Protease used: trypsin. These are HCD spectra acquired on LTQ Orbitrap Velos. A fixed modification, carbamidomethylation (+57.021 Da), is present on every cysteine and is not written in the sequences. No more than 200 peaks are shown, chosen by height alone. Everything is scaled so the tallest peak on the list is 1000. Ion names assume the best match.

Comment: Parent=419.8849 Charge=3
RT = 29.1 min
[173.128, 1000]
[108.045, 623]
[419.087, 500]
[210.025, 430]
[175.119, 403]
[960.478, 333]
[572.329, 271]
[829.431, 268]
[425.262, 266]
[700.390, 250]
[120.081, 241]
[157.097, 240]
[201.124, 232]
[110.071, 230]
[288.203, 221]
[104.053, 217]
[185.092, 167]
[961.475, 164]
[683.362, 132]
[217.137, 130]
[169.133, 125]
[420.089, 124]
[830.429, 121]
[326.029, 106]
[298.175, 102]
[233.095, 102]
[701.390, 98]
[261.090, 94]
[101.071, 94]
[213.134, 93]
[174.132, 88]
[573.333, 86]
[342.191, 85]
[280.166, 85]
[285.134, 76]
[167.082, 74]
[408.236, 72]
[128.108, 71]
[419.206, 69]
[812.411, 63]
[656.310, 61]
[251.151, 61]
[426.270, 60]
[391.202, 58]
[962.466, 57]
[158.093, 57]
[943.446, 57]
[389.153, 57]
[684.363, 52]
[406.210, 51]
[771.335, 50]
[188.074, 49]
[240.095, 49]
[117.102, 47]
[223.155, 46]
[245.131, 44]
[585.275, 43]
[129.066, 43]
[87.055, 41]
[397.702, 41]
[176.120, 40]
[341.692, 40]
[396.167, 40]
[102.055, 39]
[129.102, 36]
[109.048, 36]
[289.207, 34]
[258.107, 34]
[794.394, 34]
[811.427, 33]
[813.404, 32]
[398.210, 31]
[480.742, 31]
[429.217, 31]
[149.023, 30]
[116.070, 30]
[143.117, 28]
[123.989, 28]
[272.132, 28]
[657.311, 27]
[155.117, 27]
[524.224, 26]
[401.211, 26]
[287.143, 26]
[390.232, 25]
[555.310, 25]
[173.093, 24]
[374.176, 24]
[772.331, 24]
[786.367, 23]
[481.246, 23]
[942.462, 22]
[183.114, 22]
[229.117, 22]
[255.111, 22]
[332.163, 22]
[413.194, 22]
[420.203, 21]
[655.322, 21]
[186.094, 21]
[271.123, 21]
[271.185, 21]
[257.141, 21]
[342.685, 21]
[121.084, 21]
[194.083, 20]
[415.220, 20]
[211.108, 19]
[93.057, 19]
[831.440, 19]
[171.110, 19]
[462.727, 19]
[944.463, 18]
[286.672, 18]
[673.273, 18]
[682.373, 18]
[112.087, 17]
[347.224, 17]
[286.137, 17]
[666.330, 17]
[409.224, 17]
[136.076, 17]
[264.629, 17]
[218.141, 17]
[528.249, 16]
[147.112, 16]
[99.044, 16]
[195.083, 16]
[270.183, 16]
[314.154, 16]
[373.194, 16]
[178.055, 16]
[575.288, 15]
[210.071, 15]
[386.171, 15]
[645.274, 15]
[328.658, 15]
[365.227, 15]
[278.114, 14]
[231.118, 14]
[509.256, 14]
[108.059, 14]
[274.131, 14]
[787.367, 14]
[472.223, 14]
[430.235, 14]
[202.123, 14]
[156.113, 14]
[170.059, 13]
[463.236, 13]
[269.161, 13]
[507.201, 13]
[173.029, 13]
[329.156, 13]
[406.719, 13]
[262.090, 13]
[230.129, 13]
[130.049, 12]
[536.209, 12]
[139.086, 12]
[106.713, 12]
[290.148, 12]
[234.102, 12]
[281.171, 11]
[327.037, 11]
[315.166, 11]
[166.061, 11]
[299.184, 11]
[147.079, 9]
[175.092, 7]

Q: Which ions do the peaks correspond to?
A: [(175.119, "y1 +R"), (288.203, "y2 +L"), (425.262, "y3 +H"), (213.134, "y3++"), (572.329, "y4 +F"), (286.672, "y4++"), (700.390, "y5 +Q"), (829.431, "y6 +E"), (415.220, "y6++"), (960.478, "y7 +M"), (480.742, "y7++"), (185.092, "b2 +PS"), (298.175, "b3 +I"), (429.217, "b4 +M"), (158.093, "y1-NH3"), (408.236, "y3-NH3"), (555.310, "y4-NH3"), (683.362, "y5-NH3"), (811.427, "y6-H2O"), (812.411, "y6-NH3"), (406.210, "y6-H2O++"), (942.462, "y7-H2O"), (943.446, "y7-NH3"), (472.223, "y7-NH3++"), (167.082, "b2-H2O"), (280.166, "b3-H2O"), (157.097, "a2"), (270.183, "a3"), (173.128, "internal SI-CO"), (183.114, "internal SI-H2O"), (201.124, "internal SI"), (217.137, "internal IM-CO"), (223.155, "internal HL-CO"), (233.095, "internal ME-CO"), (245.131, "internal IM"), (251.151, "internal HL"), (257.141, "internal FH-CO"), (258.107, "internal EQ"), (261.090, "internal ME"), (285.134, "internal FH"), (314.154, "internal SIM-H2O"), (332.163, "internal SIM"), (374.176, "internal IME"), (413.194, "internal QFH"), (101.071, "imm(Q)"), (102.055, "imm(E)"), (104.053, "imm(M)"), (110.071, "imm(H)"), (112.087, "imm(R-NH3)"), (120.081, "imm(F)"), (121.084, "imm(F) isotope"), (174.132, "internal SI-CO isotope"), (176.120, "y1 isotope"), (186.094, "b2 isotope"), (218.141, "internal IM-CO isotope"), (281.171, "b3-H2O isotope"), (286.137, "internal FH isotope"), (289.207, "y2 isotope"), (426.270, "y3 isotope"), (481.246, "y7++ isotope"), (573.333, "y4 isotope"), (684.363, "y5-NH3 isotope"), (701.390, "y5 isotope"), (830.429, "y6 isotope"), (961.475, "y7 isotope")]

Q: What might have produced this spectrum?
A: PSIMEQFHLR
Probability correct: 99%
Alternative assignments: n/a